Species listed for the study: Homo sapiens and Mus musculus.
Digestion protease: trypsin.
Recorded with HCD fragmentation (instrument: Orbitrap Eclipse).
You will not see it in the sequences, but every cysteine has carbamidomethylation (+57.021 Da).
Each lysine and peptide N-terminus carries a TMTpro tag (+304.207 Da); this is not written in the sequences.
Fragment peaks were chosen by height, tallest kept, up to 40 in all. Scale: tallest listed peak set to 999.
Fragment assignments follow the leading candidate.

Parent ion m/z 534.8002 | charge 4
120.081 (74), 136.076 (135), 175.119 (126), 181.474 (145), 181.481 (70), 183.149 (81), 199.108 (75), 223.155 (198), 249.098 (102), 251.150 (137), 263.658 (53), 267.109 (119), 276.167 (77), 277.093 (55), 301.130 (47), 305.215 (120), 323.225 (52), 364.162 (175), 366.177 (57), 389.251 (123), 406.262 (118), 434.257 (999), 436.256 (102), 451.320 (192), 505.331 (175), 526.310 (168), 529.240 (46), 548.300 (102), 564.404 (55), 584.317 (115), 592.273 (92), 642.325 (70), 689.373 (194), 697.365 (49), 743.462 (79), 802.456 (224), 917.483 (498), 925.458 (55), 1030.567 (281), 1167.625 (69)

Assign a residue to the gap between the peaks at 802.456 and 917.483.
The interval measures 115.027 and matches aspartate (D), residue mass 115.027.

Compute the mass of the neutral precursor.
It is 2135.172 Da, since (m/z − 1.00728) × 4 gives that value.

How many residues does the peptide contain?
15 residues in total.

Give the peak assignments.
y1+ +R (175.119), y2+ +T (276.167), y3+ +L (389.251), y4+ +H (526.310), y4++ (263.658), y5+ +Y (689.373), y6+ +I (802.456), y7+ +D (917.483), y8+ +I (1030.567), y9+ +H (1167.625), y9++ (584.317), y11++ +PE (697.365), b1+ +E (434.257), b4+ +VPI (743.462), a1+ (406.262), a2+ (505.331), int. HI-CO (223.155), int. EH-H2O (249.098), int. HI (251.150), int. EH (267.109), int. YH (301.130), int. PEH (364.162), int. HID (366.177), int. DIYH (529.240), int. PEHID (592.273), Y immonium (136.076), cleaved tag (305.215)

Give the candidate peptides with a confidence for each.
#1 EVPIPEHIDIYHLTR 99%

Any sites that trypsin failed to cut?
No.